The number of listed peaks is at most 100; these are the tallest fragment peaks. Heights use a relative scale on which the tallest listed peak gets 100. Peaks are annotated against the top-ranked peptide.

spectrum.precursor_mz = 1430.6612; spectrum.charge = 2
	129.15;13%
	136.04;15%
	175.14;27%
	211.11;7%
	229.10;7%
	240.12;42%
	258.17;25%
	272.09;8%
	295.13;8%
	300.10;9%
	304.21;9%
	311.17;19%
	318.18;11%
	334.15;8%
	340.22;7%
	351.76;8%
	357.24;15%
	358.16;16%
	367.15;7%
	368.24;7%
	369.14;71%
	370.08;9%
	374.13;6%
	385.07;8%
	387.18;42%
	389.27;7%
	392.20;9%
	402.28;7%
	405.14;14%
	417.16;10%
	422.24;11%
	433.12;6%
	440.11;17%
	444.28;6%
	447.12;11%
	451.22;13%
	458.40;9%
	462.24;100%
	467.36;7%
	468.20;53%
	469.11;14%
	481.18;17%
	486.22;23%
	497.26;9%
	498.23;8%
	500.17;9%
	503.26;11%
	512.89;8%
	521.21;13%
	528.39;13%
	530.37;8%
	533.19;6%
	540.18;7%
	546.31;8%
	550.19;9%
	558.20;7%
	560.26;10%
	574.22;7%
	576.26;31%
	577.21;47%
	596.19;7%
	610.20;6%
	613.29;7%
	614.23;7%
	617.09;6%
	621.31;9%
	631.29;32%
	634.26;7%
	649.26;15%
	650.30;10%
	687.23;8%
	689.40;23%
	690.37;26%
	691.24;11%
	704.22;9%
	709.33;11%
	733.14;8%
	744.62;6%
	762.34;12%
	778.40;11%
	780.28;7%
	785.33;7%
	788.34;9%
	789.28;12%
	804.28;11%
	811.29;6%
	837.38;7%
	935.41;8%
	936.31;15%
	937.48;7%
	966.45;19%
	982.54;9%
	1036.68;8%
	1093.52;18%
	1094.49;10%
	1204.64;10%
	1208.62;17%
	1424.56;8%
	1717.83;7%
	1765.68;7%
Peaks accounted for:
175.14	y1
304.21	y2
405.14	y3
462.24	y4
577.21	y5
690.37	y6
789.28	y7
1208.62	y11
1424.56	y13
258.17	b2
387.18	b3
486.22	b4
649.26	b5
780.28	b6
837.38	b7
966.45	b8
444.28	y4-H2O
560.26	y5-NH3
240.12	b2-H2O
369.14	b3-H2O
468.20	b4-H2O
631.29	b5-H2O
762.34	b6-H2O
621.31	a5
136.04	imm Y
691.24	y6 M+1
Top candidate: EQEVYMGEIPLM(+15.99)TDNGTFVIN(+0.98)GTER (confidence 75%); or EQEVYMGEIPLM(+15.99)TDN(+0.98)GTFVINGTER (confidence 20%)
Localization is not certain.
Precursor neutral mass: 2859.308 Da

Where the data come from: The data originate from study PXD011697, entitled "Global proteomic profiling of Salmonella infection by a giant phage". Species: Salmonella phage SPN3US. Sample details: material: cells; medium: M9CA medium with glucose. The peptides result from digestion with trypsin. Instrument | Orbitrap Fusion Lumos. MS2 resolution: low (0.5 m/z tolerance).